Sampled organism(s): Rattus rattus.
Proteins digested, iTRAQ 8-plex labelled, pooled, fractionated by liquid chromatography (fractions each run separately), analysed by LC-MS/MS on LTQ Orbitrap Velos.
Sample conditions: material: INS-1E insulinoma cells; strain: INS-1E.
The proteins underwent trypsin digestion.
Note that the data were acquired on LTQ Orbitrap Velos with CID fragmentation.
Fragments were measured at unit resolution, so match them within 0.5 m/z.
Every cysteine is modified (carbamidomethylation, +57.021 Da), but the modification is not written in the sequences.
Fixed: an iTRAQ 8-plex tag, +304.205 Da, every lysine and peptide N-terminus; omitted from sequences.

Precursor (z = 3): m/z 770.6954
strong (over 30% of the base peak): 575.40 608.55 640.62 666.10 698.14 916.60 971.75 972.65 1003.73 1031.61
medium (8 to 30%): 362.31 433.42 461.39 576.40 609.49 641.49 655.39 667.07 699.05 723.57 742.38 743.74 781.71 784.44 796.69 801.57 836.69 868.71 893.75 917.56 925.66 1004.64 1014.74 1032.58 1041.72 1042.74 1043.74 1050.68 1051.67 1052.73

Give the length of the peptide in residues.
A total of 16 residues.

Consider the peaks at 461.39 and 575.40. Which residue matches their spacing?
The step is 114.01; asparagine (N) has residue mass 114.04 and matches it.

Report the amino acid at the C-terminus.
Arginine (R).

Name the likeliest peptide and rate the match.
GVNPEDDFQREM(ox)SFYR
Conf.: very strong

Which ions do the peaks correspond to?
ion	m/z
y9 2+	640.62
y10 2+	698.14
y13 2+	868.71
y14 2+	925.66
b1	362.31
b2	461.39
b3	575.40
b5	801.57
b6	916.60
b7	1031.61
b11 2+	796.69
a2	433.42
b3 isotope	576.40
b6 isotope	917.56
b7 isotope	1032.58